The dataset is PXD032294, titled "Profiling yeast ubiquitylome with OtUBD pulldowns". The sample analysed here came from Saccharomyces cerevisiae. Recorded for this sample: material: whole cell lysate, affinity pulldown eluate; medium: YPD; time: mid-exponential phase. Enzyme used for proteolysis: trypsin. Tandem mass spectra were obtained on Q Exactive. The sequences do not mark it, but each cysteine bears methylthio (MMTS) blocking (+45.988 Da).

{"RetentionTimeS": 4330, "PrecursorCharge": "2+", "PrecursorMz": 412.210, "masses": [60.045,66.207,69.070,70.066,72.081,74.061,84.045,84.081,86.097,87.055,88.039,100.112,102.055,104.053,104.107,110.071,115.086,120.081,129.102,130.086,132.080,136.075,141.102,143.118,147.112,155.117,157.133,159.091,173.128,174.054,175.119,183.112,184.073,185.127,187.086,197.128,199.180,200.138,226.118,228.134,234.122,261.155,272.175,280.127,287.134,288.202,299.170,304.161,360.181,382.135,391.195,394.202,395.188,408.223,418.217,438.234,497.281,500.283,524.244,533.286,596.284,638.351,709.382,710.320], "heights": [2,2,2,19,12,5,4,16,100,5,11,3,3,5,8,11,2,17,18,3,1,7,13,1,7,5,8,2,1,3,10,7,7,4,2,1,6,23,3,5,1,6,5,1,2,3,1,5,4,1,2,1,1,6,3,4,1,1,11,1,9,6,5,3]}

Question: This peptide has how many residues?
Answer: A total of 7 residues.

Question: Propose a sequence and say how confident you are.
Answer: {"NLGMFNK": "confident, 99%"}

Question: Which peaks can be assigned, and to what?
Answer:
ion	m/z
y1	147.112
y2	261.155
y3	408.223
y5	596.284
b2	228.134
y1-18	129.102
y1-17	130.086
y3-17	391.195
a1	87.055
a2	200.138
Imm-K-17	84.081
Imm-L/I	86.097
Imm-M	104.053
Imm-F	120.081

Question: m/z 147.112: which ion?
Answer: m/z 147.112, ion y1, the last residue (K), charge 1+.